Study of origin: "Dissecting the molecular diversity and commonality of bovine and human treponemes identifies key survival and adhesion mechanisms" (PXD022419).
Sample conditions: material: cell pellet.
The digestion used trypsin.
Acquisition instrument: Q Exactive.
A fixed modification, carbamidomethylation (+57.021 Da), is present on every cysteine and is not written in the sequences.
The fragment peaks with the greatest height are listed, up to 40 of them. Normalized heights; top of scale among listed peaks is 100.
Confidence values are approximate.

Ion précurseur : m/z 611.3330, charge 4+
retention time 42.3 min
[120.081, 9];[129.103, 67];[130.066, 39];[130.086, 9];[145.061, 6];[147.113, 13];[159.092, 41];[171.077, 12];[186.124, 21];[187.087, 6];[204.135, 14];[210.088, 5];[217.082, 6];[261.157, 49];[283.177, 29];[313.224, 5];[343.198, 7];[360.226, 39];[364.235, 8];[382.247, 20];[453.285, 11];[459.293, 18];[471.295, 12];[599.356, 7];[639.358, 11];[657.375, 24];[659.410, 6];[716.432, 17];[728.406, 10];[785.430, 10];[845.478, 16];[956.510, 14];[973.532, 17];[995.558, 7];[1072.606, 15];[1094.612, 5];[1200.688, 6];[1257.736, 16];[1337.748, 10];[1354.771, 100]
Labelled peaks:
129.103  y(1)-18
130.086  y(1)-17
145.061  int. GS
147.113  y(1)
159.092  W immonium
186.124  y(2)-18
204.135  y(2)
217.082  int. TD
261.157  y(3)
283.177  int. PGK
313.224  b(3)
343.198  y(4)-17
360.226  y(4)
382.247  int. PGKV
453.285  b(5)-18
459.293  y(5)
471.295  b(5)
639.358  b(6)-18
657.375  b(6)
659.410  y(7)
716.432  y(8)
728.406  b(7)
785.430  b(8)
845.478  y(9)
956.510  y(10)-17
973.532  y(10)
1072.606  y(11)
1200.688  y(12)
1337.748  y(14)-17
1354.771  y(14)
Best candidate: KALGTWAGSTDPGKVQEGSIVVGGK
Conf.: 99%
Other possibilities: nothing close
Modifications: none
Elemental formula: C107H176N30O35
Precursor mass error: +4.7 ppm
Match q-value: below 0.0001
Precursor neutral mass: 2441.303 Da
Order not fixed by the main ion series: K1-L3, G4-T5, S9-D11, P12-G13, S19-I20